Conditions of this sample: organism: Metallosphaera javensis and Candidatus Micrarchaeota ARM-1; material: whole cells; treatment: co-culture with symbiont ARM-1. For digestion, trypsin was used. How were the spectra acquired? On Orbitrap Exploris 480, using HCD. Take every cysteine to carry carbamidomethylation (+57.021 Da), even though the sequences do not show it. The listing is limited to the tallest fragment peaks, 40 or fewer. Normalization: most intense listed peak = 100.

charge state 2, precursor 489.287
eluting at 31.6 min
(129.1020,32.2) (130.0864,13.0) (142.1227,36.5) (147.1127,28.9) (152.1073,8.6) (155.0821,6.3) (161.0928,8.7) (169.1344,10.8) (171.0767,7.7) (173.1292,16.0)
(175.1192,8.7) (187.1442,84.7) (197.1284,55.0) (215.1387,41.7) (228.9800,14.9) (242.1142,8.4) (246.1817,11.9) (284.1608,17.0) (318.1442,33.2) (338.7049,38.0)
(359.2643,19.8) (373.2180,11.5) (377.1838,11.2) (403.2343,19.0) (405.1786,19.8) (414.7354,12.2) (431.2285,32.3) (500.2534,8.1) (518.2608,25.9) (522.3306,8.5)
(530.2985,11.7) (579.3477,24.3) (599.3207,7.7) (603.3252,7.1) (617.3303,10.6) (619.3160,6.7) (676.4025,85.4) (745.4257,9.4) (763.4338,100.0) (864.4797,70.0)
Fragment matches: 147.1127 y1 +K, 246.1817 y2 +V, 359.2643 y3 +I, 522.3306 y4 +Y, 579.3477 y5 +G, 676.4025 y6 +P, 338.7049 y6²⁺, 763.4338 y7 +S, 864.4797 y8 +T, 215.1387 b2 +IT, 619.3160 b6, 129.1020 y1-H2O, 130.0864 y1-NH3, 745.4257 y7-H2O, 373.2180 y7-H2O²⁺, 197.1284 b2-H2O, 284.1608 b3-H2O, 187.1442 a2, 155.0821 internal PG, 242.1142 internal SPG, 318.1442 internal PGY, 405.1786 internal SPGY, 431.2285 internal PGYI, 530.2985 internal PGYIV
Assignment: ITSPGYIVK (confidence 99%)
Mods: none
Explained intensity: 78%
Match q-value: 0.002
Neutral mass: 976.559 Da
Order not fixed by the main ion series: none